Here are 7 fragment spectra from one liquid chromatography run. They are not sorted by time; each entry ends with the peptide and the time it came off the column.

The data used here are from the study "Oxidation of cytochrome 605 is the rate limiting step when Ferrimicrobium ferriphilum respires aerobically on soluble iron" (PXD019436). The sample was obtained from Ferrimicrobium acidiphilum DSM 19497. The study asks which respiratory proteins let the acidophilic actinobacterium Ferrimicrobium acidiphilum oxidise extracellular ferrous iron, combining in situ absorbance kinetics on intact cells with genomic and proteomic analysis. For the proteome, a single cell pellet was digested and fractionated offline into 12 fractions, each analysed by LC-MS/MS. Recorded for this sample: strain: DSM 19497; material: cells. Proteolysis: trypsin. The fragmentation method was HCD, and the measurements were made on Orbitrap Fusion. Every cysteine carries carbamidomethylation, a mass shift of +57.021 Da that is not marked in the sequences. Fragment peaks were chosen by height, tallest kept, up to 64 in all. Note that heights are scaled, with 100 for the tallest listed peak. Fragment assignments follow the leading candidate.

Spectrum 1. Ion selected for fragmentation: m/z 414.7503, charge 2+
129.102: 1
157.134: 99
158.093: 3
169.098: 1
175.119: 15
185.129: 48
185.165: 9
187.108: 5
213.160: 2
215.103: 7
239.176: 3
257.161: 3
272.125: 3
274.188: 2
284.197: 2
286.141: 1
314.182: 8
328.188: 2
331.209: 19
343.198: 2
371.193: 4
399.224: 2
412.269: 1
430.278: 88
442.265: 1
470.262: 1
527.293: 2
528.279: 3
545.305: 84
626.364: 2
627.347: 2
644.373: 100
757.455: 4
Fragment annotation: 175.119 is y1, 274.188 is y2, 331.209 is y3, 430.278 is y4, 545.305 is y5, 644.373 is y6, 757.455 is y7, 185.129 is b2, 284.197 is b3, 399.224 is b4, 158.093 is y1-NH3, 257.161 is y2-NH3, 314.182 is y3-NH3, 412.269 is y4-H2O, 527.293 is y5-H2O, 528.279 is y5-NH3, 626.364 is y6-H2O, 627.347 is y6-NH3, 157.134 is a2, 185.165 is internal LV-CO, 187.108 is internal VD-CO, 213.160 is internal LV, 215.103 is internal VD, 272.125 is internal DVG, 328.188 is internal LVD, 371.193 is internal VDVG
Ranking: {"ALVDVGVR": "very high"}
Recorded at 25.8 min

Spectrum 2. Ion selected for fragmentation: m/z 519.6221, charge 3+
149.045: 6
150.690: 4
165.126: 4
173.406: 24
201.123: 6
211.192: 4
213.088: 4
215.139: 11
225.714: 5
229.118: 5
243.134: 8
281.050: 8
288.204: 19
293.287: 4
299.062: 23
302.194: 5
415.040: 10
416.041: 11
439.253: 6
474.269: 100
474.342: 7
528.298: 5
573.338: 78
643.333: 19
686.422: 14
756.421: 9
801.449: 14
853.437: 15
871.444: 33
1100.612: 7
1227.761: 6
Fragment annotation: 288.204 is y2, 474.269 is y4, 573.338 is y5, 686.422 is y6, 801.449 is y7, 243.134 is b2, 643.333 is b6, 756.421 is b7, 871.444 is b8, 439.253 is b4-H2O, 853.437 is b8-H2O, 215.139 is a2, 201.123 is internal DL-CO, 229.118 is internal DL
Ranking: {"LETLADLDIVGEIR": "very high"}
Recorded at 41.6 min

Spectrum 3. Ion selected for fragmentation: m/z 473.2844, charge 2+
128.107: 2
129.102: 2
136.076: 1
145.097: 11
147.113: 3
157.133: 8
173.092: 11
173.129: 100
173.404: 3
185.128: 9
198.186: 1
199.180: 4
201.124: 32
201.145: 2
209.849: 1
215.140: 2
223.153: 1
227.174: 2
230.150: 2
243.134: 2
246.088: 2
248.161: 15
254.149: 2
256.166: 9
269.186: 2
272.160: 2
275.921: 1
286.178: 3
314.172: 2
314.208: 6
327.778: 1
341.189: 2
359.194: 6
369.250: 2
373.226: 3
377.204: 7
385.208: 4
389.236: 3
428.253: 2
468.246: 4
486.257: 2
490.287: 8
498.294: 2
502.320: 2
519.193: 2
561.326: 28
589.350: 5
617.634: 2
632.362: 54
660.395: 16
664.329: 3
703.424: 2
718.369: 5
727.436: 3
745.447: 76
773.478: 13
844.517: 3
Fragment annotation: 147.113 is y1, 248.161 is y2, 377.204 is y3, 490.287 is y4, 561.326 is y5, 632.362 is y6, 745.447 is y7, 373.226 is y7²⁺, 201.124 is b2, 314.208 is b3, 129.102 is y1-H2O, 230.150 is y2-H2O, 359.194 is y3-H2O, 272.160 is y5-H2O²⁺, 727.436 is y7-H2O, 173.129 is a2, 157.133 is internal IA-CO, 185.128 is internal IA, 199.180 is internal II-CO, 215.140 is internal LE-CO, 227.174 is internal II, 243.134 is internal LE, 256.166 is internal IAA, 314.172 is internal ALE, 369.250 is internal IIAA, 385.208 is internal AALE
Ranking: {"SIIAALETK": "very high"}
Probable second peptide in the scan: TAIASLLEK, 2+, precursor 473.28. Ions: 173.092 is b2, 286.178 is b3, 502.320 is y4, 660.395 is y6, 773.478 is y7, 844.517 is y8
Recorded at 30.1 min

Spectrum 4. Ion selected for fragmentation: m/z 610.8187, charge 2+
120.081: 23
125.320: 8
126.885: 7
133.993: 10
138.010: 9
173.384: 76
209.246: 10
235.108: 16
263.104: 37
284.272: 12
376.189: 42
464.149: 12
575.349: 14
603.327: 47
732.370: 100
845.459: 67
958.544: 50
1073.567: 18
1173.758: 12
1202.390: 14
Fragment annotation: 603.327 is y4, 732.370 is y5, 845.459 is y6, 958.544 is y7, 1073.567 is y8, 263.104 is b2, 376.189 is b3, 235.108 is a2, 120.081 is imm F
Ranking: {"FDLLEWLER": "very high"}
Recorded at 53.9 min

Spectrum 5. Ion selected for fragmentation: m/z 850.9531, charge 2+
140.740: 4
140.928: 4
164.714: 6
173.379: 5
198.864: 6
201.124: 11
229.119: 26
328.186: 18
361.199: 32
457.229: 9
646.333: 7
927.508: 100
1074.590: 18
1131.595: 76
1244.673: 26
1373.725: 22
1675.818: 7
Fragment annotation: 361.199 is y2, 646.333 is y5, 927.508 is y8, 1131.595 is y10, 1244.673 is y11, 1373.725 is y12, 229.119 is b2, 328.186 is b3, 457.229 is b4, 201.124 is a2
Ranking: {"DLVELGFPALGLDWR": "very high"}
Recorded at 53.2 min

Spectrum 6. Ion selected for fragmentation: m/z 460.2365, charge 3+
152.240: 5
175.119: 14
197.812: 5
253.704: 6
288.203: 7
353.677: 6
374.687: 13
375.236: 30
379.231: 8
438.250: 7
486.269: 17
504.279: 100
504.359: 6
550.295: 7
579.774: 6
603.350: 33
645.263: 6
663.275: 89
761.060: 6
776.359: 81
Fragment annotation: 175.119 is y1, 288.203 is y2, 375.236 is y3, 504.279 is y4, 603.350 is y5, 663.275 is b5, 776.359 is b6, 486.269 is y4-H2O, 645.263 is b5-H2O
Ranking: {"ERFDDLVESLR": "very high"}
Recorded at 33.7 min

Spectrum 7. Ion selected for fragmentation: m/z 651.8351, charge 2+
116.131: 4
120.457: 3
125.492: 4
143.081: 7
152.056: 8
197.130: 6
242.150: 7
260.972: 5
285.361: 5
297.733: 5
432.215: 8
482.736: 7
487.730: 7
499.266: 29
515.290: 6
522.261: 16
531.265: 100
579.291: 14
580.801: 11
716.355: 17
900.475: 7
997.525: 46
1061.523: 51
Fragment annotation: 522.261 is y4, 579.291 is y5, 716.355 is y6, 432.215 is y7²⁺, 482.736 is y8²⁺, 1061.523 is y9, 531.265 is y9²⁺, 580.801 is y10²⁺, 143.081 is b2, 242.150 is b3, 900.475 is y8-CH4SO, 997.525 is y9-CH4SO, 499.266 is y9-CH4SO²⁺, 197.130 is internal VP
Ranking: {"AAVPTFHGTVM[Oxidation]R": "very high"}
Recorded at 22.0 min